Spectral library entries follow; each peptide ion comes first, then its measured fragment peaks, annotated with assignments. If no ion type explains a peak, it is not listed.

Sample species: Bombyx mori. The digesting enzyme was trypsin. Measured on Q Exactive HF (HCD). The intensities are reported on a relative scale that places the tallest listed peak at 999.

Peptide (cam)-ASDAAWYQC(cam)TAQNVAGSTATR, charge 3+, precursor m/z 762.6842
129.066 48 b1
133.043 78 imm(C(cam))
136.076 691 imm(Y)
143.082 52 int AA
159.092 115 imm(W)
175.119 260 y1
186.124 75 int NV-CO
198.088 68 b2-H2O
214.119 48 int NV
216.099 137 b2
243.109 55 int QN
292.130 92 int YQ
313.115 54 b3-H2O
331.126 158 b3
402.163 314 b4
448.253 55 y4
473.200 410 b5
535.286 76 y5
592.307 438 y6
631.284 47 a6
659.280 241 b6
663.344 999 y7
814.379 51 y15^2+
822.341 130 b7
876.456 323 y9
950.399 56 b8
987.489 81 y10-NH3
1004.516 230 y10
1075.553 142 y11
1176.604 93 y12
1336.634 104 y13
Match confidence: very likely, 85%